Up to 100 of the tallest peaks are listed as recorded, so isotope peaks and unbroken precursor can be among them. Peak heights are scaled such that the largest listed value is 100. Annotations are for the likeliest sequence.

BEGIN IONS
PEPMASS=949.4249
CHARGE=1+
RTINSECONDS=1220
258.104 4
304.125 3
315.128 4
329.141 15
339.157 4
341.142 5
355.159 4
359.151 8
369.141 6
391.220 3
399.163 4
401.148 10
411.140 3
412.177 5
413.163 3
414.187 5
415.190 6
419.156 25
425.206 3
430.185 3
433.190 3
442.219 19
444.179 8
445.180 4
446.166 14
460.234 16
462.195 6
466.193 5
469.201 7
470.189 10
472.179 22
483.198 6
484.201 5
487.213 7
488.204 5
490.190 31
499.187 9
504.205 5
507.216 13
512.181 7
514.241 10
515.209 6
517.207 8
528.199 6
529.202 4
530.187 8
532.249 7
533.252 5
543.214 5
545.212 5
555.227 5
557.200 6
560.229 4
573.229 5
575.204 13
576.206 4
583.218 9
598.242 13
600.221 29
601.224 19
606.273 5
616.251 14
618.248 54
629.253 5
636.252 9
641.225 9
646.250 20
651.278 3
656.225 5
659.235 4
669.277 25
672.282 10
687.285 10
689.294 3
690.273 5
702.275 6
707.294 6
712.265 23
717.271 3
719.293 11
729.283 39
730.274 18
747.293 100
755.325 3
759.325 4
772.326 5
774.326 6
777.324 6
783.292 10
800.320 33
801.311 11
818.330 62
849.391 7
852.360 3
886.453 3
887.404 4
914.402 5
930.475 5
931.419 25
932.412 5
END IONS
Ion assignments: 460.234 [y4], 777.324 [y7], 304.125 [b3], 419.156 [b4], 490.190 [b5], 618.248 [b6], 747.293 [b7], 818.330 [b8], 442.219 [y4-H2O], 514.241 [y5-NH3], 629.253 [y6-NH3], 759.325 [y7-H2O], 401.148 [b4-H2O], 472.179 [b5-H2O], 600.221 [b6-H2O], 729.283 [b7-H2O], 730.274 [b7-NH3], 800.320 [b8-H2O], 801.311 [b8-NH3], 462.195 [a5], 719.293 [a7], 931.419 [precursor-H2O], 258.104 [internal QE], 315.128 [internal DAQ], 329.141 [internal AQE], 446.166 [internal MDAQ], 601.224 [b6-H2O iso1], 932.412 [precursor-H2O iso1]
Best match: TAMDAQEAL
Reliability: 0.99
Chemical formula: C38H64N10O16S; Error: -4.9 ppm; Matched intensity: 56%; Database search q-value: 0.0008; From protein: Arginine/serine-rich coiled-coil protein 2 (RSRC2, Q7L4I2); Protein positions: 231-239; Neutral mass: 948.418 Da

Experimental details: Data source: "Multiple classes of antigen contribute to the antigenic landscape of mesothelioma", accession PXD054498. Material from Homo sapiens was analysed. Sample conditions: material: pleural effusion cells; clinical group: epithelioid malignant pleural mesothelioma; extract: HLA class I peptides (W6/32 immunoprecipitation). The peptides went into the measurement without being digested by a protease. The instrument used was Bruker Daltonics timsTOF series.